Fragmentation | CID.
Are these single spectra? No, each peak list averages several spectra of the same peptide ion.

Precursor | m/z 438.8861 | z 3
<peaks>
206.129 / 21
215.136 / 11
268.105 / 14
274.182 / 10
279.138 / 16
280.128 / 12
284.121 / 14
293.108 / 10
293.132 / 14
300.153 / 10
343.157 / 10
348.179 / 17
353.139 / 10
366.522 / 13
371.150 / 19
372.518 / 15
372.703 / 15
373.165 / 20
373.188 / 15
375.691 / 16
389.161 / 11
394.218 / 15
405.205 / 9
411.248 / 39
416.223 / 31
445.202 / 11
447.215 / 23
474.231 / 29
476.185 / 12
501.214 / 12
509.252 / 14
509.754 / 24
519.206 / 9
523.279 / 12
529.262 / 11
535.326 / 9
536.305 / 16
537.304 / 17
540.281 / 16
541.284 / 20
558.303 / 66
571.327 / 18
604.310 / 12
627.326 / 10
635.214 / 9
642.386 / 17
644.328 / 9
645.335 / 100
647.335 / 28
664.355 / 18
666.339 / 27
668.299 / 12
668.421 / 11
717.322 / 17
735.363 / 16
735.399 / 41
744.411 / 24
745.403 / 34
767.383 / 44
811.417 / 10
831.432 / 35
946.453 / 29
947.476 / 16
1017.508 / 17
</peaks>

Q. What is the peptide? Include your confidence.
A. EAPADSVSFHVR
How sure: 0.99

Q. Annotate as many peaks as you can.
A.
* 206.129 = y3++
* 274.182 = y2
* 280.128 = b3-H2O
* 284.121 = int. PAD
* 371.150 = int. PADS
* 372.703 = y6++
* 373.165 = int. ADSV
* 389.161 = int. DSVS
* 394.218 = y3-NH3
* 411.248 = y3
* 416.223 = y7++
* 509.252 = y9++
* 541.284 = y4-NH3
* 558.303 = y4
* 627.326 = y5-H2O
* 645.335 = y5
* 744.411 = y6
* 831.432 = y7
* 946.453 = y8
* 1017.508 = y9

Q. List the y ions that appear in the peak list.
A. y2, y3, y4, y5, y6, y7, y8 and y9.

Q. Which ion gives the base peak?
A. m/z 645.335 represents y5, namely the last 5 residues (SFHVR), charge 1+.